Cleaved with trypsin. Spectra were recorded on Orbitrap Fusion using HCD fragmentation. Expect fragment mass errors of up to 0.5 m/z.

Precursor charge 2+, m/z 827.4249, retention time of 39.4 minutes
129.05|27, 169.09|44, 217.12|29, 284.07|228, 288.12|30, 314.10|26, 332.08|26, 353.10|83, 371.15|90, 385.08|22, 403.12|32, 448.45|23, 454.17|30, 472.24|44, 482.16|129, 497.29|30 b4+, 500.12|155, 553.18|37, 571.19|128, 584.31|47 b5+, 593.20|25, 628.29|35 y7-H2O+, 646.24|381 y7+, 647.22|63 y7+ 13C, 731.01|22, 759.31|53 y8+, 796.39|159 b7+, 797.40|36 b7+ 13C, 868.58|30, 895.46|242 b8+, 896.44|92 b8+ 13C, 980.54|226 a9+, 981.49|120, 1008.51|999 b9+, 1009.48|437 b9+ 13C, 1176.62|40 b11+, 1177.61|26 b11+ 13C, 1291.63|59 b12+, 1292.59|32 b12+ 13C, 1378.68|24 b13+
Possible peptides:
1) RIVQSPDVIPADSEAG - confident
Modified residues: none
Chemical formula: C70H116N20O26
Theoretical neutral mass: 1652.8370 Da
Mass error: -1.0 ppm
Bond coverage: 8 of 15
Order taken from the database: R1-Q4, P6-D7, P10-A11, E14-G16